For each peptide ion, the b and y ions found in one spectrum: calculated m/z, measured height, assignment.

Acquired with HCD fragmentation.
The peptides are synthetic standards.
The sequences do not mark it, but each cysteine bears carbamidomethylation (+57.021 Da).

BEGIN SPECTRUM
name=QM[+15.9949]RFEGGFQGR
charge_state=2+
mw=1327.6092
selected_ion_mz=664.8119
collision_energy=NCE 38
| m/z | intensité | attribution |
| ----- | ----- | ----- |
| 175.119 | 574 | y1+ |
| 232.140 | 185 | y2+ |
| 507.267 | 57 | y4+ |
| 527.265 | 247 | y9++ |
| 564.289 | 235 | y5+ |
| 621.310 | 999 | y6+ |
| 750.353 | 443 | y7+ |
| 897.421 | 661 | y8+ |
END SPECTRUM

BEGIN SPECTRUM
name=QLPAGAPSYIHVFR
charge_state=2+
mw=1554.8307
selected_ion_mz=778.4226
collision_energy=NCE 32
| m/z | intensité | attribution |
| ----- | ----- | ----- |
| 175.119 | 86 | y1+ |
| 242.150 | 130 | b2+ |
| 322.187 | 107 | y2+ |
| 339.203 | 30 | b3+ |
| 421.256 | 30 | y3+ |
| 509.777 | 150 | y8++ |
| 558.315 | 144 | y4+ |
| 657.851 | 163 | y12++ |
| 671.399 | 39 | y5+ |
| 834.462 | 29 | y6+ |
| 921.494 | 83 | y7+ |
| 1018.547 | 999 | y8+ |
| 1089.584 | 65 | y9+ |
| 1146.605 | 225 | y10+ |
| 1217.643 | 131 | y11+ |
| 1314.695 | 643 | y12+ |
END SPECTRUM

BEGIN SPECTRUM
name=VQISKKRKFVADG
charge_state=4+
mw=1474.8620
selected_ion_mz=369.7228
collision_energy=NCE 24
| m/z | intensité | attribution |
| ----- | ----- | ----- |
| 191.066 | 438 | y2+ |
| 228.134 | 567 | b2+ |
| 416.919 | 280 | y11+++ |
| 429.275 | 761 | b11+++ |
| 459.605 | 482 | y12+++ |
| 467.617 | 999 | b12+++ |
| 558.356 | 102 | b9++ |
| 568.333 | 232 | y10++ |
| 607.890 | 90 | b10++ |
| 624.875 | 45 | y11++ |
END SPECTRUM

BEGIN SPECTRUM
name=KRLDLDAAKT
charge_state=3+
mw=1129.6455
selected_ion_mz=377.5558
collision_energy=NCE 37
| m/z | intensité | attribution |
| ----- | ----- | ----- |
| 120.066 | 660 | y1+ |
| 195.621 | 17 | y4++ |
| 199.647 | 28 | b3++ |
| 248.160 | 506 | y2+ |
| 257.161 | 203 | b4++ |
| 285.203 | 147 | b2+ |
| 313.703 | 37 | b5++ |
| 319.198 | 187 | y3+ |
| 371.216 | 151 | b6++ |
| 390.235 | 145 | y4+ |
| 398.287 | 154 | b3+ |
| 406.735 | 43 | b7++ |
| 505.262 | 139 | y5+ |
| 513.314 | 999 | b4+ |
| 626.398 | 185 | b5+ |
| 741.425 | 750 | b6+ |
| 812.462 | 225 | b7+ |
| 883.500 | 54 | b8+ |
END SPECTRUM

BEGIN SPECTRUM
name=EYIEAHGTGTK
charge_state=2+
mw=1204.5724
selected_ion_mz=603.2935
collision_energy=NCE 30
| m/z | intensité | attribution |
| ----- | ----- | ----- |
| 147.113 | 453 | y1+ |
| 293.113 | 734 | b2+ |
| 305.182 | 113 | y3+ |
| 336.177 | 98 | y7++ |
| 400.698 | 147 | y8++ |
| 406.197 | 101 | b3+ |
| 457.241 | 713 | y9++ |
| 463.251 | 525 | y5+ |
| 535.240 | 84 | b4+ |
| 538.772 | 183 | y10++ |
| 600.310 | 609 | y6+ |
| 671.347 | 661 | y7+ |
| 800.390 | 999 | y8+ |
| 913.474 | 672 | y9+ |
END SPECTRUM